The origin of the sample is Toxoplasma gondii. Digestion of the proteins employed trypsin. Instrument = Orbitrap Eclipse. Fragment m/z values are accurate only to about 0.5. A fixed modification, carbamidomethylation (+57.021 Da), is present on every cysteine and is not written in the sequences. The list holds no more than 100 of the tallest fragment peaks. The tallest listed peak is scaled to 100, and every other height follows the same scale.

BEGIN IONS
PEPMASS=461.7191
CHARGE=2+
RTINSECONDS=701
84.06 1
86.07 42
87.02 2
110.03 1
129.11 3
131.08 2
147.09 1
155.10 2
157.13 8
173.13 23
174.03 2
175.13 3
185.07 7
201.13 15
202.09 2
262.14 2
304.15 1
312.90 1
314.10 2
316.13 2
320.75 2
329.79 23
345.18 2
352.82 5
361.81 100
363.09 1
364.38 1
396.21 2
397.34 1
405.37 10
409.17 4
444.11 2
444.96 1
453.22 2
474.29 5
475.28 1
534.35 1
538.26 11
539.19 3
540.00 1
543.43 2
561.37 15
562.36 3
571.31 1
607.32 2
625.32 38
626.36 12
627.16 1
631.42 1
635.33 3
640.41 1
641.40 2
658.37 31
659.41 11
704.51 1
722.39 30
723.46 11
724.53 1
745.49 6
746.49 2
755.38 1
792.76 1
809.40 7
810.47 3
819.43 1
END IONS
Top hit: ISPSEM[+15.9949]SR (very high)
Error: +1.2 ppm | Backbone bonds with an ion: 6 of 7 | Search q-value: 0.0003 | Protein: ATP synthase subunit alpha (TGME49_204400, S8F8X7) | Precursor neutral mass: 921.424 Da
Fragment annotation: {"157.13": "y1-H2O", "173.13": "a2", "175.13": "y1", "201.13": "b2", "352.82": "y6-H2O²⁺", "361.81": "y6²⁺", "405.37": "y7²⁺", "409.17": "y3", "538.26": "y4", "539.19": "y4 M+1", "607.32": "y5-H2O", "625.32": "y5", "626.36": "y5 M+1", "722.39": "y6", "723.46": "y6 M+1", "809.40": "y7", "810.47": "y7 M+1"}